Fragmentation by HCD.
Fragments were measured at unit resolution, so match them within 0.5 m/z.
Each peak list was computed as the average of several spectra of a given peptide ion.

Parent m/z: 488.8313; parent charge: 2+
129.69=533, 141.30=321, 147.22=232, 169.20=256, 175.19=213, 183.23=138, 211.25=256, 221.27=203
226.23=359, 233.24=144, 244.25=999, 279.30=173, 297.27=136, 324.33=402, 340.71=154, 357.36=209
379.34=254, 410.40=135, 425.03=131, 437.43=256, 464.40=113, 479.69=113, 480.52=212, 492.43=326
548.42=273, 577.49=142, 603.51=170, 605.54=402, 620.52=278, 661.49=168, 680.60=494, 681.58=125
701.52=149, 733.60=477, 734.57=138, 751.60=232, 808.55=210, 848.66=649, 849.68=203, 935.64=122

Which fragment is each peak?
{"y1": 147.22, "y2": 244.25, "y3": 357.36, "y6": 680.60, "y7": 751.60, "y8": 848.66, "y8++": 425.03, "b2": 226.23, "b3": 297.27, "b6": 620.52, "b7": 733.60, "b3-H2O": 279.30, "b6-NH3": 603.51, "y6 M+1": 681.58, "y8 M+1": 849.68}

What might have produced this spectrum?
KPAPLILPK
Match probability: 99%

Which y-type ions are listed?
y1, y2, y3, y6, y7 and y8.

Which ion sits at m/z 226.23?
The ion at m/z 226.23 is b2, corresponding to the first 2 residues (KP), charge 1+.